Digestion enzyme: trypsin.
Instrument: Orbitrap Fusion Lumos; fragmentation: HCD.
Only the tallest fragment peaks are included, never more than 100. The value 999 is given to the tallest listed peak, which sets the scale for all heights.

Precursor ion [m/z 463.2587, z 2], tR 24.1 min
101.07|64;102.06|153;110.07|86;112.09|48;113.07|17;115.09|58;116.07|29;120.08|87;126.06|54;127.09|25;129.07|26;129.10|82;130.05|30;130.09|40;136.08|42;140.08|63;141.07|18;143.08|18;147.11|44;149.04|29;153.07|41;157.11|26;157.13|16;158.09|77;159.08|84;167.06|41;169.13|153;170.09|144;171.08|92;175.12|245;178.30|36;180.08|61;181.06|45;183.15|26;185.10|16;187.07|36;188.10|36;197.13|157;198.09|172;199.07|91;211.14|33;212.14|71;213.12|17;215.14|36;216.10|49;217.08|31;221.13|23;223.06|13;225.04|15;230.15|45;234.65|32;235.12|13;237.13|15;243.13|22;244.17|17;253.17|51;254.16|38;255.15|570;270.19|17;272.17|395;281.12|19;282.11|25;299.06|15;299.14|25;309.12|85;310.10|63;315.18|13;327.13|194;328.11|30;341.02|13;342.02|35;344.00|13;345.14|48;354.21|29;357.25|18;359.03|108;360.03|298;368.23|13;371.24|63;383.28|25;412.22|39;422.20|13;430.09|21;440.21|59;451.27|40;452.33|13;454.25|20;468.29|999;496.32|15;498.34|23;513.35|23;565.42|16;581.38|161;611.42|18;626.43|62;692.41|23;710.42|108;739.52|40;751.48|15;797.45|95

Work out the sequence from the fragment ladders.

For precursor m/z 463.2587 and charge 2+: neutral mass 924.503 Da.

Here is the y series, read from the C-terminus and starting from water plus a proton (19.018):
y1 175.12: +156.10 = R
y2 272.17: +97.05 = P
y3 371.24: +99.07 = V
y4 468.29: +97.05 = P
y5 581.38: +113.09 = L/I
y6 710.42: +129.04 = E
y7 797.45: +87.03 = S
Final y -> MH+: 128.06 = Q

b series read N-terminus first; origin at a proton (1.007):
b2 216.10: +215.09 = perhaps N + T, or Q + S (order unknown)
b3 345.14: +129.04 = E

It matches QSEIPVPR, which is 924.503 Da by calculation. The masses do not tell L from I, so that choice is not read from the ladders.

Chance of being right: 0.99
Fragment annotation: 175.12: y1 +R; 272.17: y2 +P; 371.24: y3 +V; 468.29: y4 +P; 234.65: y4^2; 581.38: y5 +I; 710.42: y6 +E; 797.45: y7 +S; 216.10: b2 +QS; 345.14: b3 +E; 157.11: y1-18; 158.09: y1-17; 254.16: y2-18; 255.15: y2-17; 354.21: y3-17; 451.27: y4-17; 692.41: y6-18; 198.09: b2-18; 199.07: b2-17; 327.13: b3-18; 328.11: b3-17; 440.21: b4-18; 101.07: a1; 188.10: a2; 454.25: parent-18^2; 169.13: internal PV-28; 183.15: internal IP-28; 197.13: internal PV; 211.14: internal IP; 215.14: internal EI-28; 217.08: internal SE; 243.13: internal EI; 102.06: immonium E; 112.09: immonium R-17